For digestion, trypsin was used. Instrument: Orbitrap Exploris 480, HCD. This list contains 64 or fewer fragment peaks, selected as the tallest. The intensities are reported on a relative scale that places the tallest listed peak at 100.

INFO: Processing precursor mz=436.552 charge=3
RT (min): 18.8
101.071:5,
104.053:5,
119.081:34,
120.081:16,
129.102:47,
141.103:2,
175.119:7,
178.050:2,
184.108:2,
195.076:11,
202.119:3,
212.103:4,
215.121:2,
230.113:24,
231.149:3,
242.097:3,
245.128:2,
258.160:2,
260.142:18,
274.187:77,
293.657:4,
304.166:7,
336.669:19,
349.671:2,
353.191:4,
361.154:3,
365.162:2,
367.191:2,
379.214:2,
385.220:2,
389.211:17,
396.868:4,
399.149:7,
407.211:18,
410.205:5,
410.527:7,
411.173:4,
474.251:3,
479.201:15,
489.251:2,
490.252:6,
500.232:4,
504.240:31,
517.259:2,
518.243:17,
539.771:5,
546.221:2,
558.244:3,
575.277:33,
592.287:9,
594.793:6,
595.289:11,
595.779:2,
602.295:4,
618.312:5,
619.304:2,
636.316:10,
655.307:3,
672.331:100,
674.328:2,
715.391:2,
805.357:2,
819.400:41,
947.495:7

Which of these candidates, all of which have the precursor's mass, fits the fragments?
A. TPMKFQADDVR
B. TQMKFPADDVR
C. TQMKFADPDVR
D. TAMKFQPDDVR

The answer is B. Matching the b and y ions to the spectrum gives 6 for A, 18 for B, 15 for C and 4 for D.

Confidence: high
Peak assignments: imm(Q) 101.071 | imm(M) 104.053 | imm(F) 120.081 | y1 175.119 | a2 202.119 | b2-18 212.103 | b2 230.113 | b4^2 245.128 | y2 274.187 | y6^2 336.669 | b3 361.154 | b6^2 367.191 | y3 389.211 | internal-PADD 399.149 | internal-MKF 407.211 | y7^2 410.205 | y8^2 474.251 | b4 489.251 | y4 504.240 | y9^2 539.771 | y5 575.277 | y10-18^2 594.793 | y10-17^2 595.289 | b5-18 618.312 | b5 636.316 | y6-17 655.307 | y6 672.331 | y7 819.400 | y8 947.495
Further peaks fit a co-eluting peptide: MKDGAVLINCSR, 3+, precursor 436.22. Ions: b2 260.142 | y3 365.162 | y4 479.201 | y5 592.287 | b6 602.295